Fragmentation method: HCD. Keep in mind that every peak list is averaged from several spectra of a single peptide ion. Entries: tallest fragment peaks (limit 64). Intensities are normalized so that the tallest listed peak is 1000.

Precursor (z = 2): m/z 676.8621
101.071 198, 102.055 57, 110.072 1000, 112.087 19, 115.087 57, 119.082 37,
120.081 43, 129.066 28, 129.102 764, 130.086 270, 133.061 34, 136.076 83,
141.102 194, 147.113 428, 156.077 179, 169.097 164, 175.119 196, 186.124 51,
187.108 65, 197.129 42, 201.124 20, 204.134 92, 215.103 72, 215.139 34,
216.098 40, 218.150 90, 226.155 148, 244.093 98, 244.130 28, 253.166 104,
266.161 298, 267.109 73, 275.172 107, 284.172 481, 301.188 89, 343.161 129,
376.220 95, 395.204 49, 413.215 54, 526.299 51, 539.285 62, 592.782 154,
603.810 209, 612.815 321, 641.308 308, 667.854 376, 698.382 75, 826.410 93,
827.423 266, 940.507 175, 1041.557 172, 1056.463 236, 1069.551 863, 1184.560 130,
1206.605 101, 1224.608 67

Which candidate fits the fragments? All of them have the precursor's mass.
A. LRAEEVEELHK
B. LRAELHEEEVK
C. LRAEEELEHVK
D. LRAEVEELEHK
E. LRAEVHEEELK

D; LRAEVEELEHK. Match counts for b and y ions: 8 for A, 3 for B, 3 for C, 10 for D and 3 for E.

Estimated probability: 99%
Peak identities: 147.113: y1, 284.172: y2, 413.215: y3, 526.299: y4, 698.382: b6, 827.423: b7, 940.507: b8, 1069.551: b9, 1206.605: b10, 603.810: b10²⁺, 129.102: y1-H2O, 130.086: y1-NH3, 266.161: y2-H2O, 395.204: y3-H2O, 253.166: b2-NH3, 1041.557: a9, 667.854: p-H2O²⁺, 267.109: int EH, 102.055: imm. E, 110.072: imm. H, 112.087: imm. R-NH3